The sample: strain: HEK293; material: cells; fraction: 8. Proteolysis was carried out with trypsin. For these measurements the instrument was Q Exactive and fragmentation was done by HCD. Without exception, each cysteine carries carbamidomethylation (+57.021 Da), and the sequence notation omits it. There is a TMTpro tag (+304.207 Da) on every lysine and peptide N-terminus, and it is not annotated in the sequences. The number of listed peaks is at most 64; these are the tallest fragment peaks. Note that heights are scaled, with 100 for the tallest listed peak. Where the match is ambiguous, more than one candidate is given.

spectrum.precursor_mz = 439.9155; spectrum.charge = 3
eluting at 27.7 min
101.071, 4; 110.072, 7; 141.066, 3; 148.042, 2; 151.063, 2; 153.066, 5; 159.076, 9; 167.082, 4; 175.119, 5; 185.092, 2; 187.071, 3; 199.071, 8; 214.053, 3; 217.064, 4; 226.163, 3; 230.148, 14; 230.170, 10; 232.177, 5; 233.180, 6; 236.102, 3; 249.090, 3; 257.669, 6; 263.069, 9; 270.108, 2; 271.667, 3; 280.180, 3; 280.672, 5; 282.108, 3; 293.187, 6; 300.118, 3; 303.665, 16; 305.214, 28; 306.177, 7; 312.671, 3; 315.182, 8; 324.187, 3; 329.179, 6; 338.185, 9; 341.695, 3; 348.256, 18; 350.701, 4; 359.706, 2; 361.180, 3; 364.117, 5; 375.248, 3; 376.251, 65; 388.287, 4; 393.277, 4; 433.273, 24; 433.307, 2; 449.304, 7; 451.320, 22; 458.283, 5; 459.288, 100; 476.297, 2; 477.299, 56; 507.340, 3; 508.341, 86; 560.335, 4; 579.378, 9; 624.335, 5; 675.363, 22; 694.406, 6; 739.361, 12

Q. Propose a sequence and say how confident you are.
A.
- ATM[Oxidation]DAGK (confidence 0.99)

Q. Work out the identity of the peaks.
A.
- internal DA-CO, 159.076
- internal DA, 187.071
- y1++, 226.163
- internal TM[Oxidation], 249.090
- internal M[Oxidation]D, 263.069
- whole tag, 305.214
- a1, 348.256
- internal TM[Oxidation]D, 364.117
- b1, 376.251
- y1-H2O, 433.307
- a2, 449.304
- y1, 451.320
- b2-H2O, 459.288
- b2, 477.299
- y2, 508.341
- b3-CH4SO, 560.335
- y3, 579.378
- b3, 624.335
- b4-CH4SO, 675.363
- y4, 694.406
- b4, 739.361